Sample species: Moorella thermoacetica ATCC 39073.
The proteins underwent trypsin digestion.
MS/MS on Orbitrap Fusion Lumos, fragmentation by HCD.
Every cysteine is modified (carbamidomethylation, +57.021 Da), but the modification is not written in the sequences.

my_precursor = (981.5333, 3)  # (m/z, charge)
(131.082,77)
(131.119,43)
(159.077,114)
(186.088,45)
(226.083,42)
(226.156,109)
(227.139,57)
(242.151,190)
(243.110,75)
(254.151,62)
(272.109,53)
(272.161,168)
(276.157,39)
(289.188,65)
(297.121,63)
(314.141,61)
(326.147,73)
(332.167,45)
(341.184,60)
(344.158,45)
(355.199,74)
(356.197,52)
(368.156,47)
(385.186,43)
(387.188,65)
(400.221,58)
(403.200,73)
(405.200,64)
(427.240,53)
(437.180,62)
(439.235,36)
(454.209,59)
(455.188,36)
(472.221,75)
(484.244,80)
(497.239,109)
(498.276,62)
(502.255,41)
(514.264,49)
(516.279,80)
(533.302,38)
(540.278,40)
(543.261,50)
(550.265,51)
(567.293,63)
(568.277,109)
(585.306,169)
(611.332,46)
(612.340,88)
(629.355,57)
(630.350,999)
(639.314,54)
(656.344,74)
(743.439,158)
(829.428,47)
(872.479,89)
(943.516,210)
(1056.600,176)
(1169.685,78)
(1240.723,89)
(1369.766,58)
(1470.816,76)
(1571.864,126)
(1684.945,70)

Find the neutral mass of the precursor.
Neutral mass: 2941.578 Da; formula: (m/z − 1.00728) × 3.

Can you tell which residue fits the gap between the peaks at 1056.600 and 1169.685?
The peaks are 113.085 apart, matching leucine or isoleucine (L/I) with residue mass 113.084.

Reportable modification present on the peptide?
No reportable modification.

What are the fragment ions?
630.35 (y5); 943.52 (y8); 242.15 (internal LQ); 1056.60 (y9); 585.31 (b6); 272.16 (b3); 743.44 (y6); 1571.86 (y14); 159.08 (b2); 568.28 (b6-NH3); 226.16 (internal PK); 497.24 (b5-NH3); 872.48 (y7); 1240.72 (y11); 612.34 (y5-H2O); 484.24 (internal PKEE); 1169.69 (y10); 131.08 (a2); 1470.82 (y13); 243.11 (internal QN); 355.20 (internal PKE); 656.34 (b7); 1684.95 (y15); 387.19 (y3-H2O); 405.20 (y3); 567.29 (b6-H2O); 254.15 (b3-H2O); 400.22 (b4); 1369.77 (y12); 639.31 (b7-NH3); 356.20 (internal LQN); 514.26 (b5); 332.17 (internal SML); 344.16 (internal NAAS); 186.09 (internal NA); 385.19 (internal QNAA); 276.16 (y2)

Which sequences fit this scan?
SALQNAASIASMLLTTEAIIAEIPKEEK - very strong, 99%

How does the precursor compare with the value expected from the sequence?
Theoretical m/z = 981.5300, thus error = +3.4 ppm.